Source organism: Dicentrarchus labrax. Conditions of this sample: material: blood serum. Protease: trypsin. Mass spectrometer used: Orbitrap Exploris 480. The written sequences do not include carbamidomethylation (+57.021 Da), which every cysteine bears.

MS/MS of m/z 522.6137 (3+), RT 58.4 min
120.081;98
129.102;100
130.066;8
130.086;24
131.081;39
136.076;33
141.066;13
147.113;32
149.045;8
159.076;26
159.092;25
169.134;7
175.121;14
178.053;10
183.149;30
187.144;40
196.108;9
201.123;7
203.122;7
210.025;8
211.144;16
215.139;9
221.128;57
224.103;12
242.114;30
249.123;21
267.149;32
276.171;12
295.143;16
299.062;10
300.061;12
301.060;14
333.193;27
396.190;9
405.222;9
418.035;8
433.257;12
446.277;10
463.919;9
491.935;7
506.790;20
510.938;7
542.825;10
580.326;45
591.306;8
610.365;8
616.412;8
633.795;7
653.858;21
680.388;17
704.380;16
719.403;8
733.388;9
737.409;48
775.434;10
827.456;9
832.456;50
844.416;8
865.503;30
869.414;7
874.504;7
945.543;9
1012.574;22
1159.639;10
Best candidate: GTTFFFKGPHLWK (prob. 99%)
PTMs: none
Theoretical neutral mass: 1564.8191 Da
Mass error: +0.1 ppm
Bond coverage: 10 of 12
Precursor neutral mass: 1564.819 Da
Order not fixed by the main ion series: G1-T2, P9-H10
Ion assignments:
120.081;98 (imm F)
129.102;100 (y1-H2O+)
130.066;8 (?)
130.086;24 (y1-NH3+)
131.081;39 (a2+)
136.076;33 (?)
141.066;13 (b2-H2O+)
147.113;32 (y1+)
149.045;8 (?)
159.076;26 (b2+)
159.092;25 (imm W)
169.134;7 (?)
175.121;14 (?)
178.053;10 (?)
183.149;30 (?)
187.144;40 (?)
196.108;9 (?)
201.123;7 (?)
203.122;7 (?)
210.025;8 (?)
211.144;16 (?)
215.139;9 (?)
221.128;57 (internal TF-CO)
224.103;12 (?)
242.114;30 (b3-H2O+)
249.123;21 (internal TF)
267.149;32 (internal FF-CO)
276.171;12 (internal FK)
295.143;16 (internal FF)
299.062;10 (?)
300.061;12 (?)
301.060;14 (?)
333.193;27 (y2+)
396.190;9 (internal TFF)
405.222;9 (internal GPHL)
418.035;8 (?)
433.257;12 (y7++)
446.277;10 (y3+)
463.919;9 (?)
491.935;7 (?)
506.790;20 (y8++)
510.938;7 (?)
542.825;10 (?)
580.326;45 (y9++)
591.306;8 (?)
610.365;8 (?)
616.412;8 (?)
633.795;7 (?)
653.858;21 (y10++)
680.388;17 (y5+)
704.380;16 (y11++)
719.403;8 (?)
733.388;9 (?)
737.409;48 (y6+)
775.434;10 (?)
827.456;9 (?)
832.456;50 (?)
844.416;8 (?)
865.503;30 (y7+)
869.414;7 (b8-NH3+)
874.504;7 (?)
945.543;9 (?)
1012.574;22 (y8+)
1159.639;10 (y9+)